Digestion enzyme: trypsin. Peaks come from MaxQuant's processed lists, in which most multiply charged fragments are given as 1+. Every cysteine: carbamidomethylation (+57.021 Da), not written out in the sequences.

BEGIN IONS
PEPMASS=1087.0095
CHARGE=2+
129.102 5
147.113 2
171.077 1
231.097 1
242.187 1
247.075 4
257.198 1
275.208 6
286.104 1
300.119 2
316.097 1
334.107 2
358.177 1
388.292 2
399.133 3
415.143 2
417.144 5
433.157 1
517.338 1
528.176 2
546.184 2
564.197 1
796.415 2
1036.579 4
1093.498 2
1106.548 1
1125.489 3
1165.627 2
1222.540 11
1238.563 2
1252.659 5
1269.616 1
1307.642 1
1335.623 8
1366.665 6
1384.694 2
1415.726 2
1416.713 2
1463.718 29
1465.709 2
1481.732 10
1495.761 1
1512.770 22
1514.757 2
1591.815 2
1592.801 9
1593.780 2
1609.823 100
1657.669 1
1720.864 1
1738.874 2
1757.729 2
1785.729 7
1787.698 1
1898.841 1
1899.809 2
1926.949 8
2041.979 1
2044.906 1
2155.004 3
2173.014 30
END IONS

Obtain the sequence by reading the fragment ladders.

The precursor, m/z 1087.0095 with charge state 2+, has neutral mass 2172.004 Da.

y ions read from the C-terminal end; the starting point is water plus a proton (19.018):
y1 147.113: +128.095 = K
y2 275.208: +128.095 = K
y3 388.292: +113.084 = L/I
y4 517.338: +129.046 = E
y? 1036.579: +519.241 = an unassigned stretch
y? 1165.627: +129.048 = E
y? 1252.659: +87.032 = S
y? 1415.726: +163.067 = Y
y? 1512.770: +97.044 = P
y? 1609.823: +97.053 = P
y? 1738.874: +129.051 = E
y? 1926.949: +188.075 = maybe G + M, or S + T; order not shown
y? 2041.979: +115.030 = D
Last y ion to whole peptide (MH+): 131.03 = M

b ions read from the N-terminal end; the starting point is a proton (1.007):
b2 247.075: +246.068 = maybe D + M; order not shown
b3 334.107: +87.032 = S
b5 564.197: +230.090 = maybe E + T, or M + V; order not shown
b? 1785.729: +1221.532 = an unassigned stretch
Last b -> MH+ - H2O (whole peptide): 369.27 = an unassigned stretch

Given the precursor mass, the b ion at 334.107 and the y ion at 1738.874 break bonds that are 101.04 apart: T

Combined: MDSTEPPYSE[519.241]ELKK. These steps give only the mass of each gap. Read L as L or I.

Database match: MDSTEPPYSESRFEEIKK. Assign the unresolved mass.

519.241 Da is SRFE, whose residues add up to 519.244.
The whole peptide comes to 2172.004 Da, against 2172.004 measured.

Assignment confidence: almost certain, 99%
Annotation:
129.10 y1-H2O
147.11 y1
231.10 int TE
242.19 int IK
247.08 b2
257.20 y2-H2O
275.21 y2
316.10 b3-H2O
334.11 b3
358.18 int PPY
388.29 y3
417.14 b4-H2O
433.16 int DSTE
517.34 y4
546.18 b5-H2O
564.20 b5
796.42 y13-H2O^2
1036.58 y8
1165.63 y9
1252.66 y10
1415.73 y11
1512.77 y12
1591.82 y13-H2O
1592.80 y13-NH3
1609.82 y13
1720.86 y14-H2O
1738.87 y14
1757.73 a15
1785.73 b15
1926.95 y16
2041.98 y17
2173.01 prec